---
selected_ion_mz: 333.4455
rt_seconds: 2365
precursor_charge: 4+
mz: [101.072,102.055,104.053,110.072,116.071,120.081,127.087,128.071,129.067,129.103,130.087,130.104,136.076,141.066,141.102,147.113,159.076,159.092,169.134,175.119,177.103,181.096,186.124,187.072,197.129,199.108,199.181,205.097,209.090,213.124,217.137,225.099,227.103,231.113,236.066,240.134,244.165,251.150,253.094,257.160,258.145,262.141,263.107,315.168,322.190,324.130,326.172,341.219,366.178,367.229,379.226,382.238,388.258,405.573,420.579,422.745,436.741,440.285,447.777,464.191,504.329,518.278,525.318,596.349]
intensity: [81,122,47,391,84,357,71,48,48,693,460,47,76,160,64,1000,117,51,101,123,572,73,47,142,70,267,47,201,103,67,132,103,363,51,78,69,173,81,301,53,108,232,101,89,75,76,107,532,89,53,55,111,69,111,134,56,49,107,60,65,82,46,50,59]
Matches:
1. ADHLLK[Carbamidomethyl]AHLQK, 0.70
Observed mass: 1329.753 Da
Fragment assignments:
101.07  imm. Q
110.07  imm. H
129.10  y1-H2O
130.09  y1-NH3
147.11  y1
159.08  a2
187.07  b2
257.16  y2-H2O
258.15  y2-NH3
322.19  int(AHL)
324.13  b3
366.18  int(DHL)
382.24  y9³⁺
388.26  y3
420.58  y10³⁺
447.78  y7²⁺
504.33  y8²⁺
525.32  y4
596.35  y5

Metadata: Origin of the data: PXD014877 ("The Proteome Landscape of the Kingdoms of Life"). Sample conditions: organism: Gallus gallus; fraction: high-pH fraction 7. Digest: trypsin. Data were collected with HCD fragmentation on Q Exactive.